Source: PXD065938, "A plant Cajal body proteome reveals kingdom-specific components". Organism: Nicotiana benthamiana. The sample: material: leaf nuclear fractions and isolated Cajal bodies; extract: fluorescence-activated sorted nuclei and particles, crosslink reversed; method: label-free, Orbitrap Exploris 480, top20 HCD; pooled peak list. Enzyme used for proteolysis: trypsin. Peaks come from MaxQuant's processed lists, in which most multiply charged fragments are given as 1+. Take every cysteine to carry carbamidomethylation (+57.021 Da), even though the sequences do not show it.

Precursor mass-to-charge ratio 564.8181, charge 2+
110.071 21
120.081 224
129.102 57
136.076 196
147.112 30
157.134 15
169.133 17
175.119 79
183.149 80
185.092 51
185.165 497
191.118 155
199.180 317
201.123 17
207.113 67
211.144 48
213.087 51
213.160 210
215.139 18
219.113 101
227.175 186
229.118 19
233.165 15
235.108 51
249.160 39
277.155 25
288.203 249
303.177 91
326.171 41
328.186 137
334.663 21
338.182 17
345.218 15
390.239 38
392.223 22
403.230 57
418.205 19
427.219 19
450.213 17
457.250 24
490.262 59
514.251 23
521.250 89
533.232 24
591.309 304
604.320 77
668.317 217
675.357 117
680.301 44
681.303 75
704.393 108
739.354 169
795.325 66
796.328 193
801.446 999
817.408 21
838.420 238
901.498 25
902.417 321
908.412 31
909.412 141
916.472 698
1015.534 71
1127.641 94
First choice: LVDPITSDLR
Est. probability: 0.99
Mods: none | Chemical formula: C49H85N13O17 | Theoretical neutral mass: 1127.6186 Da | Mass error: +2.7 ppm | Measured neutral mass: 1127.622 Da | Order not shown by the fragments: none
What each peak is: 175.119 y1, 183.149 int PI-CO, 185.092 int DP-CO, 185.165 a2, 201.123 int DL-CO, 211.144 int PI, 213.087 int DP, 213.160 b2, 215.139 int IT, 229.118 int DL, 288.203 y2, 326.171 int DPI, 328.186 b3, 392.223 y7-H2O++, 403.230 y3, 427.219 int DPIT, 490.262 y4, 514.251 int PITSD, 591.309 y5, 704.393 y6, 801.446 y7, 916.472 y8, 1015.534 y9